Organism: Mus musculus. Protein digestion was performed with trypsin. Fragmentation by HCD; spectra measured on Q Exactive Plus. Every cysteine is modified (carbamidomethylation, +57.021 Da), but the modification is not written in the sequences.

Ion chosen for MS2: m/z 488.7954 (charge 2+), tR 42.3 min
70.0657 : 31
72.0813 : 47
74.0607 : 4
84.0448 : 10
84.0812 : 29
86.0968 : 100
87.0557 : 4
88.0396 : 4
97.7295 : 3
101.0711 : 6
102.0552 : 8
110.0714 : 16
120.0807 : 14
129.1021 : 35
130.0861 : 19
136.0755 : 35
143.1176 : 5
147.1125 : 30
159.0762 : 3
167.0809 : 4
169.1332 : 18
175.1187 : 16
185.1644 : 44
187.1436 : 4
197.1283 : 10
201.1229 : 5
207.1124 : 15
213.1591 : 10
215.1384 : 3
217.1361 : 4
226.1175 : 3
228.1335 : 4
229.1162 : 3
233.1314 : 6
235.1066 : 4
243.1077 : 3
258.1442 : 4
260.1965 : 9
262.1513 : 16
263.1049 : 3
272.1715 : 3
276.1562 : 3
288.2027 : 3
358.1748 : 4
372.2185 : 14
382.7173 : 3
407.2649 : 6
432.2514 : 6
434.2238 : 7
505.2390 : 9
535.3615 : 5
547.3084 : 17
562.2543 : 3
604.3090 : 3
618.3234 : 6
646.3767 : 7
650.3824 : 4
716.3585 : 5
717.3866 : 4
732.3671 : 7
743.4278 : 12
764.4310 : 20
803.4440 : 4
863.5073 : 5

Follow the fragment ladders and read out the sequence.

Neutral mass 975.576 Da (precursor m/z 488.7954, 2+).

y-ion series, C-terminus onward, starting at 19.018 (water plus a proton):
y1 147.1125: +128.0947 = K
y2 260.1965: +113.0840 = L/I
y3 407.2649: +147.0684 = F
y4 535.3615: +128.0966 = K
y5 650.3824: +115.0209 = D
y6 764.4310: +114.0486 = N
Last y -> MH+ (whole peptide): 212.15 = a gap that fits L/I + V (order open)

The b series is read from the N-terminus and starts from a proton (1.007):
b2 213.1591: +212.1518 = a gap that fits L/I + V (order open)
b 717.3866: +504.2275 = an unassigned stretch
What remains between the final b ion and the whole peptide (MH+, less water)? 241.19 = a gap that fits K + L/I (order open)

These steps get as far as [212.1518]NDKFLK, leaving the gaps open. Leu and Ile weigh the same, so both are written L.

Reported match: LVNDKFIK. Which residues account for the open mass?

The gap of 212.1518 is LV, calculated 212.152.
Its calculated mass is 975.575 Da, and the precursor gives 975.576.

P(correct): 99%
Fragment assignments: 72.08 is imm V, 84.08 is imm K-NH3, 86.10 is imm L/I, 87.06 is imm N, 88.04 is imm D, 120.08 is imm F, 129.10 is y1-H2O, 130.09 is y1-NH3, 147.11 is y1, 185.16 is a2, 213.16 is b2, 260.20 is y2, 382.72 is y6²⁺, 407.26 is y3, 432.25 is y7²⁺, 505.24 is internal-NDKF, 535.36 is y4, 650.38 is y5, 717.39 is b6, 764.43 is y6